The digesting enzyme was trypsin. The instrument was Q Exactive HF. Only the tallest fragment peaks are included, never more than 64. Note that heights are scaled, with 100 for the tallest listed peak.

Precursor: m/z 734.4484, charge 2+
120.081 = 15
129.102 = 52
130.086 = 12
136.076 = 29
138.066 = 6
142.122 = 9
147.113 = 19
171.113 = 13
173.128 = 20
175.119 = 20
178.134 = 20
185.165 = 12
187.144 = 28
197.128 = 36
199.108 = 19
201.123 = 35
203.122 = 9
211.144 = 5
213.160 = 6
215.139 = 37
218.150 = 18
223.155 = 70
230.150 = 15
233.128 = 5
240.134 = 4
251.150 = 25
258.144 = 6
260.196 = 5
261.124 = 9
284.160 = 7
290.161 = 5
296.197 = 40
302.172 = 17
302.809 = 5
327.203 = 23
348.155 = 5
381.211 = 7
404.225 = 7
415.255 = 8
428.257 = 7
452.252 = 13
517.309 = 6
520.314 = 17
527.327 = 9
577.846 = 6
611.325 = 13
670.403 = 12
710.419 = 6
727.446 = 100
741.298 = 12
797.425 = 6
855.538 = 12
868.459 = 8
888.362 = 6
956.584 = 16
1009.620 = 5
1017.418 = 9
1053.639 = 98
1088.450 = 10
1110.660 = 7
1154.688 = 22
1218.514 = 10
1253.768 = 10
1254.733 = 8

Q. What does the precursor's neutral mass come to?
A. It is 1466.882 Da, since (m/z − 1.00728) × 2 gives that value.

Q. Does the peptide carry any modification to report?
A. Negative.

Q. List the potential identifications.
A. ITVTPTKPLITQR (confident)

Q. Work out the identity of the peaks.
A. 171.113: internal-TP-CO; 173.128: internal-TV-CO; 175.119: y1; 187.144: a2; 197.128: b2-H2O; 199.108: internal-TP; 201.123: internal-TV; 211.144: internal-PL; 215.139: b2; 230.150: internal-TK; 284.160: internal-TVT-H2O; 296.197: b3-H2O; 302.172: internal-TVT; 327.203: internal-PTK; 404.225: y3; 415.255: b4; 517.309: y4; 527.327: y9++; 577.846: y10++; 710.419: y6-NH3; 727.446: y6; 855.538: y7; 956.584: y8; 1053.639: y9; 1154.688: y10
Another precursor seems to contribute: HIGGC(cam)TDFEAYAK, 2+, precursor 734.83. Ions: 147.113: y1; 218.150: y2; 251.150: b2; 381.211: y3; 452.252: y4; 741.298: b7; 888.362: b8; 1088.450: b10; 1218.514: y11